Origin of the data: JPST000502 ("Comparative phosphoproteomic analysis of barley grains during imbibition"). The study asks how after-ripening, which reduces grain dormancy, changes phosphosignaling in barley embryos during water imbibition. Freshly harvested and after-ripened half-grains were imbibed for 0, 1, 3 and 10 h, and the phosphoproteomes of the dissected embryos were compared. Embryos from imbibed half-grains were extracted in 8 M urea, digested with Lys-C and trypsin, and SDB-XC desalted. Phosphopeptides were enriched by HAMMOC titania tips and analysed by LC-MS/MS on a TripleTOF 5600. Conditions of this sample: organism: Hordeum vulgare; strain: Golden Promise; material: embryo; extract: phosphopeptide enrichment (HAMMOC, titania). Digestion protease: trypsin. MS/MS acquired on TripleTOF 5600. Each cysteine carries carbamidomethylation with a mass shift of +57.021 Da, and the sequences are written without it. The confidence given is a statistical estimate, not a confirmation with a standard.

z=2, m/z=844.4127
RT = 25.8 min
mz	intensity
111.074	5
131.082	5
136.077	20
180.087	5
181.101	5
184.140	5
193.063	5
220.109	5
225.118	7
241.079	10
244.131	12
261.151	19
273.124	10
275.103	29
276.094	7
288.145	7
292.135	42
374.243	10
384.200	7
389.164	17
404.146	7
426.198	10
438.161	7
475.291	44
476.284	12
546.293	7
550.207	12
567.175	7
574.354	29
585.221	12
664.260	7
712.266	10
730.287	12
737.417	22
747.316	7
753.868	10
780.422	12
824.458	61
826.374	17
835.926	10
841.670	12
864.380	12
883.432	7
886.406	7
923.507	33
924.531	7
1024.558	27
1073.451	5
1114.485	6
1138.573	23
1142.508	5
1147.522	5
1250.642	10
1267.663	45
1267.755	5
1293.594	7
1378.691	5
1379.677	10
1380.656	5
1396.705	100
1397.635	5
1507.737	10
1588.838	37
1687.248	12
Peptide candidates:
* YQEENTVSYVTLNK | firm
Calculated mass: 1686.8101 Da | Matched intensity: 61% | Bond coverage: 11 of 13 | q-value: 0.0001 | Order taken from the database: Y1-Q2, N13-K14
Identified fragments: 1396.71 y12 | 824.46 y7 | 1267.66 y11 | 475.29 y4 | 292.14 b2 | 923.51 y8 | 275.10 b2-NH3 | 574.35 y5 | 1024.56 y9 | 737.42 y6 | 136.08 imm Y | 261.15 y2 | 244.13 y2-NH3 | 550.21 b4 | 864.38 b7 | 1250.64 y11-NH3 | 1379.68 y12-NH3 | 374.24 y3 | 753.87 y13-H2O 2+ | 1507.74 y13-NH3 | 404.15 b3-NH3 | 664.26 b5 | 1114.49 b9 | 1378.69 y12-H2O